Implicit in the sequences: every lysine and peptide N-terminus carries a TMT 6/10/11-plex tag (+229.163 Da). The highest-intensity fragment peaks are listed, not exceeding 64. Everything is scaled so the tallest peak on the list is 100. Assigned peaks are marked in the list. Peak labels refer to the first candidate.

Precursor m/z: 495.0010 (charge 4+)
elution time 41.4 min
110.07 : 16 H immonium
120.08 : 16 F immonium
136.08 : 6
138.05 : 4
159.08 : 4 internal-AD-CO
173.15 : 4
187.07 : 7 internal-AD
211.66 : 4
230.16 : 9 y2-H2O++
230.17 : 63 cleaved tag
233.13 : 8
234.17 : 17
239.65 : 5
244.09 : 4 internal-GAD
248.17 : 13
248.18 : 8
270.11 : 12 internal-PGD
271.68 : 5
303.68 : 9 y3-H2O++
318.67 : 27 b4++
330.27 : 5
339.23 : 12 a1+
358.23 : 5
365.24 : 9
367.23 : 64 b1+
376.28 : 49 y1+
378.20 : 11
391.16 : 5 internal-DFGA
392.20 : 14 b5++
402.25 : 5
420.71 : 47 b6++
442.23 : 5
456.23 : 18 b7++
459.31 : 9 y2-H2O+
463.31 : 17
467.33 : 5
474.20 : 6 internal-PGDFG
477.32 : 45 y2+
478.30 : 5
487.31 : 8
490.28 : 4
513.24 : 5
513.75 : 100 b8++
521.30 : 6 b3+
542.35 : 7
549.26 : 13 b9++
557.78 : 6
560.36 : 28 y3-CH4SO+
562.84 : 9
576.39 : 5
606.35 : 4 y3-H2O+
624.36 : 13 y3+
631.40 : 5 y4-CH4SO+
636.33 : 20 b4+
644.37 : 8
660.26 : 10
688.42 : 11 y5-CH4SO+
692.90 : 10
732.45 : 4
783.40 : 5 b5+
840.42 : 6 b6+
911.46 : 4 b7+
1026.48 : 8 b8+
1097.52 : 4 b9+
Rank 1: HPGDFGADAQGAM[Oxidation]TK
Probability: 0.99
Alternatives: -
Mass error: -4.0 ppm | Bond coverage: 11 of 14 | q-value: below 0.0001 | Species: Equus caballus | Observed mass: 1975.975 Da | Order not shown by the fragments: P2-G3, Q10-A12

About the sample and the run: Organism: Equus caballus. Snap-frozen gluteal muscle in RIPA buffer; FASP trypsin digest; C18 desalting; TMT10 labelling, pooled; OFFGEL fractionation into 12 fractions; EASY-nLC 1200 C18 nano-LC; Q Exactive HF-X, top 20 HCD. The proteins underwent trypsin digestion.